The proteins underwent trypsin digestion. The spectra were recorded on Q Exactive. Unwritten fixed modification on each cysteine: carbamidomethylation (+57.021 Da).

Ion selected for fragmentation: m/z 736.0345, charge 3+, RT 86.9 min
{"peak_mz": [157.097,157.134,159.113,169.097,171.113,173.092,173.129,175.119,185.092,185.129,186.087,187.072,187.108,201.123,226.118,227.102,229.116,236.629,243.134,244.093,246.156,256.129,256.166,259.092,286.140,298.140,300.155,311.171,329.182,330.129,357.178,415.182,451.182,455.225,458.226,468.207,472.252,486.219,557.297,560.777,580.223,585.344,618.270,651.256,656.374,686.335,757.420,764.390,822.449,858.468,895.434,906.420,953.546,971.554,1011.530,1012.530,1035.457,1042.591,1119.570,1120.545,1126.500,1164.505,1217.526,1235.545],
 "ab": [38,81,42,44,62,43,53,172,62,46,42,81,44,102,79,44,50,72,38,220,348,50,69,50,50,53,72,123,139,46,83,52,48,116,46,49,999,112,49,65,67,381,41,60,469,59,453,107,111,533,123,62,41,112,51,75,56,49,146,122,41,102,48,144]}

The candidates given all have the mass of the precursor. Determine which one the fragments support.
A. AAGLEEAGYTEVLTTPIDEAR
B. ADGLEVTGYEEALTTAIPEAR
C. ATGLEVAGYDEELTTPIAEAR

B - ADGLEVTGYEEALTTAIPEAR.

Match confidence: 0.99
Ion assignments:
| m/z | ion |
|---|---|
| 157.134 | internal AL-CO |
| 171.113 | internal GL |
| 173.092 | internal TA |
| 173.129 | internal VT-CO |
| 175.119 | y1 |
| 185.129 | internal AL |
| 187.072 | b2 |
| 201.123 | internal VT |
| 227.102 | internal PE |
| 236.629 | y4++ |
| 243.134 | internal LE |
| 244.093 | b3 |
| 246.156 | y2 |
| 259.092 | internal EE |
| 286.140 | internal DGL |
| 298.140 | internal PEA |
| 300.155 | internal GLE |
| 329.182 | a4 |
| 330.129 | internal EEA |
| 357.178 | b4 |
| 415.182 | internal DGLE |
| 451.182 | internal TGYE |
| 455.225 | y4-NH3 |
| 458.226 | a5 |
| 468.207 | b5-H2O |
| 472.252 | y4 |
| 486.219 | b5 |
| 656.374 | y6 |
| 686.335 | b7 |
| 757.420 | y7 |
| 858.468 | y8 |
| 906.420 | b9 |
| 953.546 | y9-H2O |
| 971.554 | y9 |
| 1035.457 | b10 |
| 1042.591 | y10 |
| 1164.505 | b11 |
| 1217.526 | b12-H2O |
| 1235.545 | b12 |